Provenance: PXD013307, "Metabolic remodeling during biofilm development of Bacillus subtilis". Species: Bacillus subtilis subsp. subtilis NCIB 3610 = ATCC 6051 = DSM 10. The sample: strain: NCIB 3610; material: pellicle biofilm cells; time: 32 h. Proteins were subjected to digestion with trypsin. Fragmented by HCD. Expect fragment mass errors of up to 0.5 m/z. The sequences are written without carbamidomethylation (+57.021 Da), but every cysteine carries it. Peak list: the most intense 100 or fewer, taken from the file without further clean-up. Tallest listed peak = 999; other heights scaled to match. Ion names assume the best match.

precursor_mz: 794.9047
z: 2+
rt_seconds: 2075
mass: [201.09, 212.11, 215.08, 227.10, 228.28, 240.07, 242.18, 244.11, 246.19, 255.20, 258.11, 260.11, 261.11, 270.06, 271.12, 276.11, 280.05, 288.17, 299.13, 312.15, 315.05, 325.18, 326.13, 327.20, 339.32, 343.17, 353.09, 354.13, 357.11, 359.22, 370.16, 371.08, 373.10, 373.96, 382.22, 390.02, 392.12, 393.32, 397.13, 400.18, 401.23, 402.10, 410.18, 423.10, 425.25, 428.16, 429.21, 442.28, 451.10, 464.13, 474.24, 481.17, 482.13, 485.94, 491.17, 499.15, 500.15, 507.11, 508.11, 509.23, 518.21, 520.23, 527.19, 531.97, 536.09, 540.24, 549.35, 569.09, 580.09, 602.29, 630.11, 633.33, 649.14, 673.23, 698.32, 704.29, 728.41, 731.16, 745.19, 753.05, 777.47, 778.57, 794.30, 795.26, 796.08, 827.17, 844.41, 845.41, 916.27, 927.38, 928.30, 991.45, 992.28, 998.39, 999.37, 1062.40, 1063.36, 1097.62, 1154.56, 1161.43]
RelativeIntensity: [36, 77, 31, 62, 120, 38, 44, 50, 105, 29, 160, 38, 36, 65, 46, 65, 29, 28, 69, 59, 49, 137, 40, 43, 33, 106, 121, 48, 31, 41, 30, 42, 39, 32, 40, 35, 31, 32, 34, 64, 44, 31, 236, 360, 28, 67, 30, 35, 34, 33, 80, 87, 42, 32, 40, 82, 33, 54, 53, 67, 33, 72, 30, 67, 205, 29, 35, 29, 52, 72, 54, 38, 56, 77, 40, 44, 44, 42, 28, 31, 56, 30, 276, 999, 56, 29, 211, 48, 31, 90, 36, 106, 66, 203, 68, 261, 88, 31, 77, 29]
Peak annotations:
ion	m/z
y8++	423.10
y10	1062.40
b5-H2O	410.18
y8	844.41
b3	258.11
b4-H2O	353.09
a4	343.17
y9	991.45
y2	246.19
y10 13C	1063.36
y4	474.24
y6	673.23
y5	602.29
b5	428.16
b6-H2O	509.23
y9 13C	992.28
a5	400.18
y8 13C	845.41
b4	371.08
y3	359.22
b3-H2O	240.07
b2	201.09
b6	527.19
b8	745.19
Interpretation: EAGLGVAM[Oxidation]GNAQDIVK
Conf.: firm
Mods: oxidation on M8
Molecular formula: C66H113N19O24S
From protein: 5-amino-6-(5-phospho-D-ribitylamino)uracil phosphatase YcsE (ycsE, P42962)
Measured neutral mass: 1587.795 Da